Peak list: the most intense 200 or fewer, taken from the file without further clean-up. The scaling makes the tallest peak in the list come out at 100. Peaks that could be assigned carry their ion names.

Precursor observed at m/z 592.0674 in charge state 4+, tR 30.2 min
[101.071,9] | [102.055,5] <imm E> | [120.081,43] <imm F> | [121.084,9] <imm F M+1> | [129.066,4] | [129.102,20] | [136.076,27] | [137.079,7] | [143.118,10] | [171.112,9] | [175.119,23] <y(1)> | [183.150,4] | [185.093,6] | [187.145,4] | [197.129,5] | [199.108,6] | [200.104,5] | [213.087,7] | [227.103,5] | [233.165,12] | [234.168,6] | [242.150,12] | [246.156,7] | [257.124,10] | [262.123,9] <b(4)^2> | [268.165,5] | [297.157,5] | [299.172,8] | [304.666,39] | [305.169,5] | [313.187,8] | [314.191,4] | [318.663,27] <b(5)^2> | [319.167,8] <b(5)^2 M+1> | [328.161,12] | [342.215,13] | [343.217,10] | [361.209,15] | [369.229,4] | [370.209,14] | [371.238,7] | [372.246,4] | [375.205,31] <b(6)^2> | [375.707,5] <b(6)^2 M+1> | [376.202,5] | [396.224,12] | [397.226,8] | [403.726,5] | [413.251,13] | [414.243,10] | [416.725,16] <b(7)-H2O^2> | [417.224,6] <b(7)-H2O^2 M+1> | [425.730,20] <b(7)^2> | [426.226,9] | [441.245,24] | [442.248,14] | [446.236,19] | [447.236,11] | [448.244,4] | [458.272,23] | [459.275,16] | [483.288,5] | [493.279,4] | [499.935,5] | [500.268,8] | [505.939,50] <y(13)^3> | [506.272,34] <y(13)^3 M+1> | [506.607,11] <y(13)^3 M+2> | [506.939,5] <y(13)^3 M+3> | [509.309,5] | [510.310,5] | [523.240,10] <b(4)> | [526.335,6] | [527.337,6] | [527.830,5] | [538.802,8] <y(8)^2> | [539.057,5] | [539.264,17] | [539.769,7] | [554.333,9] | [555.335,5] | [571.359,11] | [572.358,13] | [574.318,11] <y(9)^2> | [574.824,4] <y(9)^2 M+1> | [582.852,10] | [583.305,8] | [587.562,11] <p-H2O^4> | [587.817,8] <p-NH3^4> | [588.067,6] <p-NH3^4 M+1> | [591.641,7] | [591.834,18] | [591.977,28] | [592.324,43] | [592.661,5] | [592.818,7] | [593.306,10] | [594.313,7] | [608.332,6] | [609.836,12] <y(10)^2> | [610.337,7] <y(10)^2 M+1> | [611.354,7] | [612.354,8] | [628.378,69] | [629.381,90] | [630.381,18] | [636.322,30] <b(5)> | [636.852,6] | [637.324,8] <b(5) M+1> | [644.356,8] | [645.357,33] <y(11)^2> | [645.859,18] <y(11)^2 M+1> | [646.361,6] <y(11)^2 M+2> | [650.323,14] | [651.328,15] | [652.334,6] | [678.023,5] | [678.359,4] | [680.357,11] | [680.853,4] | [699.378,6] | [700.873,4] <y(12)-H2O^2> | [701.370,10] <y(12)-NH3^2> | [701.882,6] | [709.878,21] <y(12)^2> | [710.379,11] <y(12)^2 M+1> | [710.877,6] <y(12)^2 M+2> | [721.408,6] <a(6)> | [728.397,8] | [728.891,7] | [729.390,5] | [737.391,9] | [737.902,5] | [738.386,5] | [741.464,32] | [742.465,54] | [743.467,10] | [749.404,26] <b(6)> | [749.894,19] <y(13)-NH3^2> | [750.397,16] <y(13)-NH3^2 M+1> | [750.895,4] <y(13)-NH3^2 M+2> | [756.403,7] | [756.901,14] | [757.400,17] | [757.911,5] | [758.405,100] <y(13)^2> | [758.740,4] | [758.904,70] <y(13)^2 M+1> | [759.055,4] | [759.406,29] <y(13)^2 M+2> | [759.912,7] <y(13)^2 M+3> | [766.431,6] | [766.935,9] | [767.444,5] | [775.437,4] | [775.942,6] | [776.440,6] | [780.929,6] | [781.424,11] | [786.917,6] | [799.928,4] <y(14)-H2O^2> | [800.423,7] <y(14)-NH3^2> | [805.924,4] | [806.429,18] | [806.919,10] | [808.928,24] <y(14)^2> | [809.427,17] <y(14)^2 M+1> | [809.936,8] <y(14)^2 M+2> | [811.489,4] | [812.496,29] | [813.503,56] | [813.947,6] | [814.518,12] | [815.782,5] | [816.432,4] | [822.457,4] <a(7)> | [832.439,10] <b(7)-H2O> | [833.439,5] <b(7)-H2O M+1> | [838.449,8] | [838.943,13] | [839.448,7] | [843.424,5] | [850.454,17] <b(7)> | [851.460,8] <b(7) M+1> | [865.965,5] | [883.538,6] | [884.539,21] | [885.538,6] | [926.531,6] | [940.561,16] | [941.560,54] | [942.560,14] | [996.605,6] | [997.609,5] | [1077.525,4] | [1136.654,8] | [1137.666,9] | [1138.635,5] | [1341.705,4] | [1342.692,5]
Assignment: HRDNILTPEAAAELAERFRR
Estimated probability: 0.99
Also possible: none close
Theoretical neutral mass: 2364.2411 Da | Precursor error: -0.2 ppm | Backbone bonds with an ion: 10 of 19 | Source protein: Bifunctional protein HldE (hldE, B2UNE1) | Organism: Akkermansia muciniphila | Neutral mass: 2364.240 Da
Probable co-eluting peptide: GALGAALGISPVR [z=2] - 129.07 [b(2)]; 242.15 [b(3)]; 299.17 [b(4)]; 370.21 [b(5)]; 371.24 [y(3)]; 441.25 [b(6)]; 458.27 [y(4)]; 554.33 [b(7)]; 571.36 [y(5)]; 611.35 [b(8)]; 628.38 [y(6)]; 741.46 [y(7)]; 812.50 [y(8)]; 883.54 [y(9)]; 940.56 [y(10)]

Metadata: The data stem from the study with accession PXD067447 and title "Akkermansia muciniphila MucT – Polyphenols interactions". The biological source of the sample is Akkermansia muciniphila ATCC BAA-835. Experimental condition: strain: MucT (ATCC BAA-835); material: cells; medium: basal medium; treatment: vehicle control; time: 12 h. The proteins underwent trypsin digestion. How were the spectra acquired? On Orbitrap Exploris 480, using HCD.